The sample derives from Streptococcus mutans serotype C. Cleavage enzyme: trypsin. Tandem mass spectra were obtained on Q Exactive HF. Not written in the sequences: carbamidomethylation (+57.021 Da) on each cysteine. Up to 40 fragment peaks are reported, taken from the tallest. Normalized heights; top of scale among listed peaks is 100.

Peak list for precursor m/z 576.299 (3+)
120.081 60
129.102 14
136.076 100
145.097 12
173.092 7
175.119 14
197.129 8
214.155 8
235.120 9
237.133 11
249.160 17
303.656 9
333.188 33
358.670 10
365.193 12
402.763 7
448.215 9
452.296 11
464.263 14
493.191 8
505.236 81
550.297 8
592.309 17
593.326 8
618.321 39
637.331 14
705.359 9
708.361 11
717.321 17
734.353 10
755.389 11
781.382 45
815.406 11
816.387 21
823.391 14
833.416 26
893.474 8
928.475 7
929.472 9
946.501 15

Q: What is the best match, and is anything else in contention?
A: QLPHEEVIYIGDSAR, probability 0.99

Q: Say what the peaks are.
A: 136.076 is immonium Y; 175.119 is y1; 214.155 is a2; 235.120 is PH internal; 333.188 is y3; 358.670 is b6-H2O^2+; 448.215 is y4; 505.236 is y5; 618.321 is y6; 705.359 is PHEEVI internal; 717.321 is b6-NH3; 734.353 is b6; 781.382 is y7; 815.406 is b7-H2O; 816.387 is b7-NH3; 833.416 is b7; 929.472 is b8-NH3; 946.501 is b8
Likely also present: VHGAVQYFDASGFQAK, 3+, precursor 575.62. Ions: 237.133 is b2; 365.193 is b4; 464.263 is b5; 550.297 is y5; 637.331 is y6; 755.389 is b7; 823.391 is y8